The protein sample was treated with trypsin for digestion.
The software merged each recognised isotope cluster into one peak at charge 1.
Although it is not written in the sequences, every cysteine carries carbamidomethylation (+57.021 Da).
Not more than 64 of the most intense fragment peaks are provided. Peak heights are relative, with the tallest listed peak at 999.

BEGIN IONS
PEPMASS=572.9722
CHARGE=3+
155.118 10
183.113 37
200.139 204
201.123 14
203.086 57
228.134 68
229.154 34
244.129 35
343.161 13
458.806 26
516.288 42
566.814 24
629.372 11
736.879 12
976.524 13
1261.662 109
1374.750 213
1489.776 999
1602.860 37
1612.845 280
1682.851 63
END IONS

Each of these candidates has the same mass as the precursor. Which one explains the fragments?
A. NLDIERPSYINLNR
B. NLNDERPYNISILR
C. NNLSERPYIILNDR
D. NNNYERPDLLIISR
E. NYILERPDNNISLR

A, NLDIERPSYINLNR. Matched b and y fragment ions: 10 for A, 3 for B, 1 for C, 2 for D and 1 for E.

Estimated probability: 99%
Labelled peaks: a2+ at 200.139, b2+ at 228.134, b3+ at 343.161, y4+ at 516.288, y9++ at 566.814, y5+ at 629.372, y12-NH3++ at 736.879, y8+ at 976.524, y10+ at 1261.662, y11+ at 1374.750, y12+ at 1489.776, y13+ at 1602.860